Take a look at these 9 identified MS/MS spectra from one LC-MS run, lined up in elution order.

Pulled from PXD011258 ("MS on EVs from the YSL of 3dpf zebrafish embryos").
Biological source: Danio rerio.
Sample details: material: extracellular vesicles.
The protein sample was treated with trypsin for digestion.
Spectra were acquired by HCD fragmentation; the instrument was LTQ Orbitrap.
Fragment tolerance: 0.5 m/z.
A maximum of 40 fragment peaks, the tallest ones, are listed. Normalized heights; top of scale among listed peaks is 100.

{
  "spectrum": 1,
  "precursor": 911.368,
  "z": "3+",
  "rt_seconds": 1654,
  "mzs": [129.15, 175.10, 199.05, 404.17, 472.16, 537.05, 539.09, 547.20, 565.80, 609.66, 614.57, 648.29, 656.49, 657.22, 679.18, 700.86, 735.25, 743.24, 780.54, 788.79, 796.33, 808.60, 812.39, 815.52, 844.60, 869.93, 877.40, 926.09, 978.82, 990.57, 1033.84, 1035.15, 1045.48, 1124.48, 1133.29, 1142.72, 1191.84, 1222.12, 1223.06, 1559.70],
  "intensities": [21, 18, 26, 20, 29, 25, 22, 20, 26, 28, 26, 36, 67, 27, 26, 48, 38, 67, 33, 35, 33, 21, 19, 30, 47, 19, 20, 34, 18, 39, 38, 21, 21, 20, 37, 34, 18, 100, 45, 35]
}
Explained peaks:
mz,ion
175.10,y1
472.16,y4
656.49,y6
743.24,y7
1559.70,y14
780.54,y14^2
844.60,y15^2
926.09,y16^2
1033.84,y18^2
1222.12,y21^2
537.05,b4
1045.48,b8
648.29,b5-H2O
735.25,b6-H2O
990.57,y9 or y17^2
Possible sequences:
1. C[+57.0215]EC[+57.0215]SESEYKPTQQDSC[+57.0215]SPSPEAR, 99%

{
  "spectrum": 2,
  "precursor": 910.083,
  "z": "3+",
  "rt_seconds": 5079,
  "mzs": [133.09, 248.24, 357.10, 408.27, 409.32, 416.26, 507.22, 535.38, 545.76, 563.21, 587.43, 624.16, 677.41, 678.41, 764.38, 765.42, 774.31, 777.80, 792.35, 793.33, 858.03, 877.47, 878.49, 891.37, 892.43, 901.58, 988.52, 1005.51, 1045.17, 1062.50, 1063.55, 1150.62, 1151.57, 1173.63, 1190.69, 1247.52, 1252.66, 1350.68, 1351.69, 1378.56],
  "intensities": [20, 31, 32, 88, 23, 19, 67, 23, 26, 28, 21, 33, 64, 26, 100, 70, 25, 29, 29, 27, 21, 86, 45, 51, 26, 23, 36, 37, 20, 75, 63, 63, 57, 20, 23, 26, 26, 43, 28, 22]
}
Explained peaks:
mz,ion
248.24,y2
408.27,y3
507.22,y4
677.41,y6
764.38,y7
877.47,y8
1005.51,y9
1062.50,y10
1190.69,y11
1350.68,y12
416.26,b4
563.21,b5
792.35,b7
891.37,b8
1247.52,b11
1378.56,b12
1173.63,y11-NH3
774.31,b7-H2O
409.32,y3+i
678.41,y6+i
878.49,y8+i
892.43,b8+i
1063.55,y10+i
1351.69,y12+i
Possible sequences:
1. TGPC[+57.0215]FTQVNNQMC[+57.0215]QGQLSGIVC[+57.0215]TK, 99%

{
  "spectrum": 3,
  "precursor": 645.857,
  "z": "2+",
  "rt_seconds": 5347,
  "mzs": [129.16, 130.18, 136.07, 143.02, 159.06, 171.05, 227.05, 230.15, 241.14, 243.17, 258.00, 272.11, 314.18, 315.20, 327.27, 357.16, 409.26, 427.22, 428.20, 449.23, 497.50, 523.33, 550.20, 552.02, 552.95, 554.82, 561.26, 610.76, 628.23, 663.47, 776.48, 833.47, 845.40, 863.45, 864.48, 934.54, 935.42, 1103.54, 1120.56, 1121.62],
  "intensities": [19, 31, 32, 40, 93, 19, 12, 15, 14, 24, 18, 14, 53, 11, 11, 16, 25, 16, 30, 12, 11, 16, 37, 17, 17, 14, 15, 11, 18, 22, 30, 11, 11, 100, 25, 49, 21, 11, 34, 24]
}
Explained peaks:
mz,ion
449.23,y4
550.20,y5
663.47,y6
776.48,y7
863.45,y8
934.54,y9
1120.56,y10
561.26,y10^2
610.76,y11^2
171.05,b2
357.16,b3
428.20,b4
628.23,b6
129.16,y1-H2O
845.40,y8-H2O
1103.54,y10-NH3
143.02,a2
159.06,immonium W
864.48,y8+i
935.42,y9+i
1121.62,y10+i
Possible sequences:
1. AVWASLLTQSSK, 99%

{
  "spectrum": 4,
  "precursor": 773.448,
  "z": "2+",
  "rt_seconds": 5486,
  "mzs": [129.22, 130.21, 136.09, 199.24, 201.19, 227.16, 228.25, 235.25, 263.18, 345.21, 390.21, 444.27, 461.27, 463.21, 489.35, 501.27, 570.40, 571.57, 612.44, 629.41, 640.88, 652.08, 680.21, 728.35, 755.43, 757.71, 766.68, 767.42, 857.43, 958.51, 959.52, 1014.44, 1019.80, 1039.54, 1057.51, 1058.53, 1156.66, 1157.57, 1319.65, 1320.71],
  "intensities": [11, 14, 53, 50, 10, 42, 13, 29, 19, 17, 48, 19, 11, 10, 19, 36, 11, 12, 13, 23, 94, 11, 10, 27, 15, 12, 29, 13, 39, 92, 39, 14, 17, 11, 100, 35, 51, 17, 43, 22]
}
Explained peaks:
mz,ion
444.27,y4
501.27,y5
629.41,y6
728.35,y7
857.43,y8
958.51,y9
1057.51,y10
1156.66,y11
1319.65,y12
227.16,b2
390.21,b3
489.35,b4
1039.54,y10-H2O
570.40,b5-H2O
199.24,a2
461.27,a4
136.09,immonium Y
959.52,y9+i
1058.53,y10+i
1157.57,y11+i
1320.71,y12+i
Possible sequences:
1. LLYVVTEVQGPSIK, 99%

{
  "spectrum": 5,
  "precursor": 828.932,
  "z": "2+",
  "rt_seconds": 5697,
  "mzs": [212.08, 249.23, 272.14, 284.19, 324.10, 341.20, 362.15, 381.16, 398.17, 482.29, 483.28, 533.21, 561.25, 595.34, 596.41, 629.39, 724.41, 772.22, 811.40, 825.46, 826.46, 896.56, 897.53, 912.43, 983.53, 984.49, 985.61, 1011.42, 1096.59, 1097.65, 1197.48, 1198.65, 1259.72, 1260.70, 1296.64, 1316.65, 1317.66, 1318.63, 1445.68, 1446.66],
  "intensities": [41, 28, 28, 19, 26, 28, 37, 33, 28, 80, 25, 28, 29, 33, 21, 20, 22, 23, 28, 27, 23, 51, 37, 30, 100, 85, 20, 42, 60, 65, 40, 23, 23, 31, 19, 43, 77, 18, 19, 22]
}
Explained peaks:
mz,ion
272.14,y2
482.29,y4
595.34,y5
724.41,y6
825.46,y7
896.56,y8
983.53,y9
1096.59,y10
1259.72,y11
1316.65,y12
1445.68,y13
772.22,y14^2
212.08,b2
341.20,b3
398.17,b4
561.25,b5
324.10,b3-NH3
381.16,b4-NH3
533.21,a5
483.28,y4+i
897.53,y8+i
Possible sequences:
1. NPEGYLSATEIPLPR, 99%

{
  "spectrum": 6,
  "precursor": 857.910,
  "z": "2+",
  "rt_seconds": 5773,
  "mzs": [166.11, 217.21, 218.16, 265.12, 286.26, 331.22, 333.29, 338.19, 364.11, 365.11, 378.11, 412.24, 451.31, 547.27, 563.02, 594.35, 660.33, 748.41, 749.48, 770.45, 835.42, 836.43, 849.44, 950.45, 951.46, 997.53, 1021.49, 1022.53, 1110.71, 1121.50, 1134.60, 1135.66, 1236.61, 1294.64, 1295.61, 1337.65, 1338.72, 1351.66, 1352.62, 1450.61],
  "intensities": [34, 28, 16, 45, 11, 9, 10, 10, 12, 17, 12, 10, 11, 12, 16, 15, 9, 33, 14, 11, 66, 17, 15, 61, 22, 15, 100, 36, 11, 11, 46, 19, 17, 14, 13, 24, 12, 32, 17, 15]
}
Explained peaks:
mz,ion
338.19,y2
451.31,y3
748.41,y6
835.42,y7
950.45,y8
1021.49,y9
1134.60,y10
1294.64,y11
1351.66,y12
364.11,b3
547.27,y4-NH3
217.21,b2 or y3-H2O^2
749.48,y6+i
836.43,y7+i
951.46,y8+i
1022.53,y9+i
1135.66,y10+i
1295.61,y11+i
1352.62,y12+i
Possible sequences:
1. SEFGC[+57.0215]LADSPSLLYR, 99%

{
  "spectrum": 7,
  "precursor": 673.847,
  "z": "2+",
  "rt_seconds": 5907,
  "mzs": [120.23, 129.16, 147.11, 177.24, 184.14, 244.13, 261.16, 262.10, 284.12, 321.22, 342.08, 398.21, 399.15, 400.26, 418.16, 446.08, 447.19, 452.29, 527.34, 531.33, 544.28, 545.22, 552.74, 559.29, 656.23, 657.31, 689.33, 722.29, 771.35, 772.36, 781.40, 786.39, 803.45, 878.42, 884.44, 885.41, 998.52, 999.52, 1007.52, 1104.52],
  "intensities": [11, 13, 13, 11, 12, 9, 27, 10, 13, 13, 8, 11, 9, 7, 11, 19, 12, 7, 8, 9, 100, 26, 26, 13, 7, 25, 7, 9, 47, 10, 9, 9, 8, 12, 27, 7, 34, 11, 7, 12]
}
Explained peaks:
mz,ion
147.11,y1
261.16,y2
447.19,y3
544.28,y4
657.31,y5
771.35,y6
884.44,y7
998.52,y8
803.45,b8
129.16,y1-H2O
244.13,y2-NH3
184.14,b3-H2O
446.08,b5-NH3
559.29,b6-NH3
786.39,b8-NH3
321.22,a4
545.22,y4+i
772.36,y6+i
885.41,y7+i
999.52,y8+i
Possible sequences:
1. GSGFNINLPWNK, 99%

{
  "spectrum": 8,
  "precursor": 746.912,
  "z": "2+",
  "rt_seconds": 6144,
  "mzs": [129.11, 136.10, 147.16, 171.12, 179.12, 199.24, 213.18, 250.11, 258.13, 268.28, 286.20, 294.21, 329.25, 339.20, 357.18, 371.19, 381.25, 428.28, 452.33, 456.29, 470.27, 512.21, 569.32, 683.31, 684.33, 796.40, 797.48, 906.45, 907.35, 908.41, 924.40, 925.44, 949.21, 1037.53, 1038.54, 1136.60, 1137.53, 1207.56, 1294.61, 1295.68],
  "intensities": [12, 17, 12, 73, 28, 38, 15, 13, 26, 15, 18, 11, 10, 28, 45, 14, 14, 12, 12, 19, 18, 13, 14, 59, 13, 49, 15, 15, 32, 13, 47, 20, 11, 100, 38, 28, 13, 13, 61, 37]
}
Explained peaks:
mz,ion
147.16,y1
294.21,y2
381.25,y3
512.21,y4
683.31,y6
796.40,y7
924.40,y8
1037.53,y9
1136.60,y10
1207.56,y11
1294.61,y12
199.24,b2
286.20,b3
357.18,b4
456.29,b5
569.32,b6
129.11,y1-H2O
906.45,y8-H2O
268.28,b3-H2O
339.20,b4-H2O
171.12,a2
258.13,a3
329.25,a4
428.28,a5
684.33,y6+i
797.48,y7+i
925.44,y8+i
1038.54,y9+i
1137.53,y10+i
1295.68,y12+i
Possible sequences:
1. VVSAVLQLGNMSFK, 99%

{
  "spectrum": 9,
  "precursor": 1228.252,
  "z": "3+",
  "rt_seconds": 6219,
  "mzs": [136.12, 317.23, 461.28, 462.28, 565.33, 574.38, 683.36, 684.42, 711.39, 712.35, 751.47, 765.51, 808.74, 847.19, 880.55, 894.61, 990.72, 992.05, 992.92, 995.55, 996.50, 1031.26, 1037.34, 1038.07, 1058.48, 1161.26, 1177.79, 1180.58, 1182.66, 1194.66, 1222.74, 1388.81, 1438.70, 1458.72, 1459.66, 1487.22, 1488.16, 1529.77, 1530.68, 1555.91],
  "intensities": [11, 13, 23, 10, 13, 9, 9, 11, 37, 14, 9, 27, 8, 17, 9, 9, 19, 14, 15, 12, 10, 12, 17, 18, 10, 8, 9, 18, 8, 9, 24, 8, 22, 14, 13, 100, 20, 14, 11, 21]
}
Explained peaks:
mz,ion
317.23,y3
565.33,y5
880.55,y8
995.55,y9
1180.58,y11
1458.72,y13
1529.77,y14
847.19,y15^2
990.72,y18^2
684.42,y19^3
1037.34,y29^3
461.28,b4
574.38,b5
711.39,b6
1194.66,b11
683.36,a6
765.51,y7 or y14^2
136.12,immonium Y
712.35,b6+i
1530.68,y14+i
Possible sequences:
1. FAIEIHPTGEVSSYTATADYAYDGKDDTVTFGLK, 90%